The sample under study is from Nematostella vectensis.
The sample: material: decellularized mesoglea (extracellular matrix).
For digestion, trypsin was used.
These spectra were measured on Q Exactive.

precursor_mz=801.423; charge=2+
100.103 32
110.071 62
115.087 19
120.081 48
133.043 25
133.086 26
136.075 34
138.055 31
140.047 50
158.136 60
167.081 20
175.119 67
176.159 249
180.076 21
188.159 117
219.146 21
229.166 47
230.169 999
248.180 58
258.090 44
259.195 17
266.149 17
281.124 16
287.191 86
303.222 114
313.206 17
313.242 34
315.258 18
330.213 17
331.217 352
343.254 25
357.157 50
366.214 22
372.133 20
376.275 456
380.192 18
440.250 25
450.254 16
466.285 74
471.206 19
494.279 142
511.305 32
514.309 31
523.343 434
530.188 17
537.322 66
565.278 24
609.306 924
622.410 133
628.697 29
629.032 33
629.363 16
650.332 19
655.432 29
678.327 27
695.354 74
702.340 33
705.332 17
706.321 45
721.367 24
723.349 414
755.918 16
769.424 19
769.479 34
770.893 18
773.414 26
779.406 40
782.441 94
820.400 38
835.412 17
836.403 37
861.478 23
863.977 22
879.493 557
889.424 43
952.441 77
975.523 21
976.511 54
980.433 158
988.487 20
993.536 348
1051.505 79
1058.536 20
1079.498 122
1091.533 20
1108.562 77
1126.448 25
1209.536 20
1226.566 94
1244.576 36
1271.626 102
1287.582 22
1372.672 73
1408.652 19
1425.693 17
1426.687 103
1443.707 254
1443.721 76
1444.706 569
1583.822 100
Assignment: [TMT6plex]-TYDNPC[Carbamidomethyl]VFK[TMT6plex]
Match confidence: secure
Other possibilities: none close
Chemical formula: C67[13C]8H114N14[15N]2O20S
Share of listed intensity explained: 66%
Cleavages seen: 8 of 8
Residues whose order the peaks leave open: none
Peak assignments: 120.081 immonium F | 133.043 immonium C(cam) | 136.075 immonium Y | 230.169 whole tag | 258.090 int(PC[Carbamidomethyl]) | 303.222 a1 | 331.217 b1 | 357.157 int(PC[Carbamidomethyl]V) | 372.133 int(NPC[Carbamidomethyl]) | 376.275 y1 | 440.250 y5²⁺ | 466.285 a2 | 494.279 b2 | 523.343 y2 | 609.306 b3 | 622.410 y3 | 695.354 a4 | 705.332 b4-H2O | 706.321 b4-NH3 | 723.349 b4 | 782.441 y4 | 820.400 b5 | 879.493 y5 | 952.441 a6 | 976.511 y6-NH3 | 980.433 b6 | 993.536 y6 | 1051.505 a7 | 1079.498 b7 | 1091.533 y7-NH3 | 1108.562 y7 | 1209.536 b8-NH3 | 1226.566 b8 | 1271.626 y8